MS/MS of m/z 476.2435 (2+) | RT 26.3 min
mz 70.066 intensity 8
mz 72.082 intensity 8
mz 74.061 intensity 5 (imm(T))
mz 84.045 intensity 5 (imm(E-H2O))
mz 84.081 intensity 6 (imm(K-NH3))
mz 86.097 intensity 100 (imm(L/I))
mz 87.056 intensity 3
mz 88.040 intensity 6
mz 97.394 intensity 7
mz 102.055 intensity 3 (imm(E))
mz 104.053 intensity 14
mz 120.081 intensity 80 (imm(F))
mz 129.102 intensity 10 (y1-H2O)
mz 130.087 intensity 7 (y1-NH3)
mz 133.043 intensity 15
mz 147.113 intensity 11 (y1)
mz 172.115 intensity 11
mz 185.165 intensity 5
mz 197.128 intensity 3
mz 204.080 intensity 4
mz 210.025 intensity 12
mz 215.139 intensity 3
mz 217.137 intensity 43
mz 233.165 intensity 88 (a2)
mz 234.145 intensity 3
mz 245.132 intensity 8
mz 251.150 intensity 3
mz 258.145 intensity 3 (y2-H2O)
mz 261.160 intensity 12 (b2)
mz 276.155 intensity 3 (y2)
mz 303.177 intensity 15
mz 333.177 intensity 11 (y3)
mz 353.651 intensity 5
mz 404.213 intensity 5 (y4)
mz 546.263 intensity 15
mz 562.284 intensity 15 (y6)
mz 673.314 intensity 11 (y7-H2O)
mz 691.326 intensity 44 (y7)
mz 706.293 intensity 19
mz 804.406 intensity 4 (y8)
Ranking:
- FIEGTAGEK: 99%
Modified residues: none
Molecular formula: C42H66N10O15
Precursor mass error: +1.6 ppm
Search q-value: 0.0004
Protein's organism: Porites lobata
Measured neutral mass: 950.472 Da

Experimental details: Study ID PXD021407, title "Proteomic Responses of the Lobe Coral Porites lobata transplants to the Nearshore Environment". Taxon: Porites lobata. Conditions of this sample: material: coral fragment; extract: host S9 post-mitochondrial protein fraction, tryptic digest. Proteins were subjected to digestion with trypsin. Setup: Q Exactive, HCD.